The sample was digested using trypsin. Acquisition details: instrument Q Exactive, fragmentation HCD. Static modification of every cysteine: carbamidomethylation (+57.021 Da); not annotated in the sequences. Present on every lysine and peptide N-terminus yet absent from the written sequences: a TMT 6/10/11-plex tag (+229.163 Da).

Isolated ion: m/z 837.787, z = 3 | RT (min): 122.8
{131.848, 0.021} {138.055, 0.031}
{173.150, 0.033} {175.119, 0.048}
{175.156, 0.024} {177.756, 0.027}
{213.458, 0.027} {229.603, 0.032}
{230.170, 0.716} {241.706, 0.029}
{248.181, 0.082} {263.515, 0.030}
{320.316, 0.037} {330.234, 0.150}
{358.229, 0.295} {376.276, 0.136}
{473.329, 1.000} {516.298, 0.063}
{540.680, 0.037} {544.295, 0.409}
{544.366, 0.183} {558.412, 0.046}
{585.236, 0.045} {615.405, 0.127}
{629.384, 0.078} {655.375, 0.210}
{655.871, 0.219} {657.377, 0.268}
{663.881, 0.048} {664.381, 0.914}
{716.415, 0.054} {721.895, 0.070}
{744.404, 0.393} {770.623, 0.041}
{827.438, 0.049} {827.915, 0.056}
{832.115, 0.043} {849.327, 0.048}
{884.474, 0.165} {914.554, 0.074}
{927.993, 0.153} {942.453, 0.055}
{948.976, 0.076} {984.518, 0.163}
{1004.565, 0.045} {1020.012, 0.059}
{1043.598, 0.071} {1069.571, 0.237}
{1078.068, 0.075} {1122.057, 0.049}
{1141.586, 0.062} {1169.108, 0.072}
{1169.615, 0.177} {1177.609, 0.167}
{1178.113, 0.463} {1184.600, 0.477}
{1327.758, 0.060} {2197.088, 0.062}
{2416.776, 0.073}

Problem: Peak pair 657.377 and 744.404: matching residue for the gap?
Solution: A residue mass of 87.032, that of serine (S), matches the observed gap of 87.027.

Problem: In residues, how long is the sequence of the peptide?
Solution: Number of residues: 19.

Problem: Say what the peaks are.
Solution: y1 +K 376.276 | y2 +P 473.329 | y3 +A 544.366 | y4 +A 615.405 | y7 +GLE 914.554 | y8 +E 1043.598 | y10 +QR 1327.758 | y10++ 664.381 | y11++ +D 721.895 | y15++ 927.993 | b1 +Q 358.229 | b3 +GE 544.295 | b4 +L 657.377 | b5 +S 744.404 | b8 +PVE 1069.571 | b9 +D 1184.600 | b13++ 827.915 | b15++ +LE 948.976 | b17++ +AA 1020.012 | y10-H2O++ 655.375 | y10-NH3++ 655.871 | y13-NH3++ 827.438 | a1 330.234 | a3 516.298 | a4 629.384 | a5 716.415 | precursor-NH3+++ 832.115 | whole tag 230.170

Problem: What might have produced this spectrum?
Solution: QGELSPVEDQREGLEAAPK - almost certain

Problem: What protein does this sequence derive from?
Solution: Epithelial-stromal interaction protein 1 (EPSTI1, Q96J88), residues 31 to 49.

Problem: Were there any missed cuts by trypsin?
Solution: 1 in total, after R11.